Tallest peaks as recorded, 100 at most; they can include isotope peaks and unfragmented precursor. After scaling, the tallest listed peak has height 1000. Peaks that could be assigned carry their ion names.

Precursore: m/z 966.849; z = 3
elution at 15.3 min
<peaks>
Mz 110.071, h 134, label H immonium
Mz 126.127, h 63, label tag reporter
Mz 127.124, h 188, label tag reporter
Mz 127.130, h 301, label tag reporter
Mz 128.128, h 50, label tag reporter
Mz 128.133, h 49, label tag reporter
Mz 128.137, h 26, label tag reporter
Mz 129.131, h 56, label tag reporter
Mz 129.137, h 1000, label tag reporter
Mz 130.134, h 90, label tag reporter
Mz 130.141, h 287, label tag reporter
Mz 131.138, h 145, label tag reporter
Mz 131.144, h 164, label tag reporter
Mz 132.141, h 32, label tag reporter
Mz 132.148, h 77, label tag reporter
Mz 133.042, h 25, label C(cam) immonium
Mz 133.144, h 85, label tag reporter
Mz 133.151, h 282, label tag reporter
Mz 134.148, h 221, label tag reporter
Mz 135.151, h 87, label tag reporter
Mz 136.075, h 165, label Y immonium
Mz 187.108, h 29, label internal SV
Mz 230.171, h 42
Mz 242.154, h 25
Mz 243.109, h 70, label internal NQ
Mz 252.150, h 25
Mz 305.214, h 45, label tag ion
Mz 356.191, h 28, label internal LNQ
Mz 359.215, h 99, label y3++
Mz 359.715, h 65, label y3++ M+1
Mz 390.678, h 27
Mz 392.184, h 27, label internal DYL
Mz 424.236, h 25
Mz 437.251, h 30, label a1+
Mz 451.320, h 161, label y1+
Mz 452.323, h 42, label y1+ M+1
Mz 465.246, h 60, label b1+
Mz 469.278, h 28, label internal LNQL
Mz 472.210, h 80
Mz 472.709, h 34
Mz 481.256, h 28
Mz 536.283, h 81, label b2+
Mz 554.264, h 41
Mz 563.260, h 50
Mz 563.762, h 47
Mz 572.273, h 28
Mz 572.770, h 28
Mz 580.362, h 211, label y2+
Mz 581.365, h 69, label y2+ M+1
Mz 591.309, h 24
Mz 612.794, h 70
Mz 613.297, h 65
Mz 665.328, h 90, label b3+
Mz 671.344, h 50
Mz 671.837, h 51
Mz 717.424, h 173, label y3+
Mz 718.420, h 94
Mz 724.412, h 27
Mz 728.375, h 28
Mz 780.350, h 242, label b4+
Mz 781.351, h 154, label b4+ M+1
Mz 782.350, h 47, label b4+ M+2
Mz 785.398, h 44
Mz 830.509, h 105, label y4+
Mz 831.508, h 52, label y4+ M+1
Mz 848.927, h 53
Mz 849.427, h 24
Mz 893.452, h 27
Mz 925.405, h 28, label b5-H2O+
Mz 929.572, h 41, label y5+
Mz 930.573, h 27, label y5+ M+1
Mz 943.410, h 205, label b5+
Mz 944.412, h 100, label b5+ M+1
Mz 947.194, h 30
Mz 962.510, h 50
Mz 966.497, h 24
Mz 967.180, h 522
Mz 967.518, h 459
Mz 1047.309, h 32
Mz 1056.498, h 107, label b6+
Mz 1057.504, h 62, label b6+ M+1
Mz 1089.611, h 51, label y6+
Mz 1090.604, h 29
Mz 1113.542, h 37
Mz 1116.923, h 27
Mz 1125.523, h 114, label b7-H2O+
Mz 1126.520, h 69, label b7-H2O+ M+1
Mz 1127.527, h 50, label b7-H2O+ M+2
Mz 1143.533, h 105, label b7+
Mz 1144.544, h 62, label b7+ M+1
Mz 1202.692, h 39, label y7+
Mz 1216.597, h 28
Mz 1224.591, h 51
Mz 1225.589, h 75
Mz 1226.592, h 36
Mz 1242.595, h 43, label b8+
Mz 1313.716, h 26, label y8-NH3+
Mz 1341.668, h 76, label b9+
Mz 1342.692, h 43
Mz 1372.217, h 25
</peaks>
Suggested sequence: [TMTpro]-C[Carbamidomethyl]AEDYLSVVLNQLC[Carbamidomethyl]VLHEK[TMTpro] [confident]
Monoisotopic mass: 2897.5276 Da
Matched intensity: 73%
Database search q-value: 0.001
From protein: Albumin (ALB, P02768)
Species: Homo sapiens
Termini: one end was not made by the enzyme

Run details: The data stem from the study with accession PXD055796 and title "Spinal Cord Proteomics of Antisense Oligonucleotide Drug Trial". Sampled organism(s): Homo sapiens. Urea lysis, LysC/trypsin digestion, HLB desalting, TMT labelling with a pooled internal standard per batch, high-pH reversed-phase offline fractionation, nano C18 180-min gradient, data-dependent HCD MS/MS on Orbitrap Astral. Recorded for this sample: run type: fraction series; material: spinal cord tissue; extract: high-pH reversed-phase peptide fraction; fraction: 24. Enzyme used for proteolysis: trypsin. The mass spectrometer used was Orbitrap Astral, with HCD as the fragmentation method.